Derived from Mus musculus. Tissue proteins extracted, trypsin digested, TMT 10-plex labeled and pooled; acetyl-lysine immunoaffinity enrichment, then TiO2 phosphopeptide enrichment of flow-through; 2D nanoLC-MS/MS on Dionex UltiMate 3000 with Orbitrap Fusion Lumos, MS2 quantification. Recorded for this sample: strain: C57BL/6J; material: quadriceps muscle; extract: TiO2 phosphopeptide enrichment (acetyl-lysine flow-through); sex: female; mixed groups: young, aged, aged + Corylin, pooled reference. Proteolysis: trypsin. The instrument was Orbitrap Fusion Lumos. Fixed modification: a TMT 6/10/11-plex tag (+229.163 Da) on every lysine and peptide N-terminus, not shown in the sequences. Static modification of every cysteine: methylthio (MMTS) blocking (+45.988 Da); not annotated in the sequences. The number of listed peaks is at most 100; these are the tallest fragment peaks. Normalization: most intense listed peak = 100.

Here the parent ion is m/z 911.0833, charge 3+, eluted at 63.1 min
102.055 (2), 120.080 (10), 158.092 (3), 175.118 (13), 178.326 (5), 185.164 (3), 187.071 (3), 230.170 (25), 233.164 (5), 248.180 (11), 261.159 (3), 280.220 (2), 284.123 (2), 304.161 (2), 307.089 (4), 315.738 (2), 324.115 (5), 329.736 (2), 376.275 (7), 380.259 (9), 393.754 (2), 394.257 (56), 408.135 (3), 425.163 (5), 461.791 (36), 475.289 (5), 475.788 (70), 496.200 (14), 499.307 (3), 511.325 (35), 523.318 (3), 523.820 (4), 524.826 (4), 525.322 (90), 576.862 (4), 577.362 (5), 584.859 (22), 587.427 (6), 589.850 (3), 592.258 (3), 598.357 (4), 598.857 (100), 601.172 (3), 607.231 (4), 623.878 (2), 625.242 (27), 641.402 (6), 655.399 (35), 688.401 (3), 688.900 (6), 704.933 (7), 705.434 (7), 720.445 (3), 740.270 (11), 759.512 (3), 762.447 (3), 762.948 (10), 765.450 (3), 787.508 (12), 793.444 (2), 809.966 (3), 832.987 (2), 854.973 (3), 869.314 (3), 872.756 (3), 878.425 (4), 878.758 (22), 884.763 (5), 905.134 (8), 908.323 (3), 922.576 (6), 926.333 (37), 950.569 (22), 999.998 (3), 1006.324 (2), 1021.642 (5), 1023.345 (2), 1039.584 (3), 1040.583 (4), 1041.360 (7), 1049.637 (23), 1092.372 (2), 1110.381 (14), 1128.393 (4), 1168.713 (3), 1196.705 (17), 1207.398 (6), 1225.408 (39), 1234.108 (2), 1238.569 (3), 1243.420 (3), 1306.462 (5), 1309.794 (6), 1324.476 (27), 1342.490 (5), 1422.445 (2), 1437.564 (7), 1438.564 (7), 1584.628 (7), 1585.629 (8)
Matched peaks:
175.118	y1
324.115	y2
425.163	y3
496.200	y4
625.242	y5
740.270	y6
869.314	y7
926.333	y8
1041.360	y9
1422.445	y12
587.427	b1
329.736	b2(2+)
787.508	b3
394.257	b3(2+)
950.569	b4
475.788	b4(2+)
1049.637	b5
525.322	b5(2+)
1196.705	b6
598.857	b6(2+)
1309.794	b7
655.399	b7(2+)
704.933	b8(2+)
762.447	b9(2+)
158.092	y1-NH3
307.089	y2-NH3
408.135	y3-NH3
607.231	y5-H2O
908.323	y8-H2O
1023.345	y9-H2O
1110.381	y10-H3PO4
1225.408	y11-H3PO4
1324.476	y12-H3PO4
1437.564	y13-H3PO4
1584.628	y14-H3PO4
589.850	b6-H2O(2+)
759.512	a3
922.576	a4
1021.642	a5
1168.713	a6
878.425	prec-H3PO4(3+)
187.071	internal GE
233.164	internal FI-CO
261.159	internal FI
102.055	Imm-E
120.080	Imm-F
230.170	cleaved tag
705.434	b8(2+)+i
1438.564	y13-H3PO4+i
1585.629	y14-H3PO4+i
Top hit: KAEYVFIVDS(ph)DGEDEATCR
Posterior probability: 99%
Mass error: -1.6 ppm | Source protein: Muscular LMNA-interacting protein (Mlip, Q5FW52) | Position in protein: 120-138 | Species: Mus musculus | Measured neutral mass: 2730.228 Da | Stretches of unproven order: none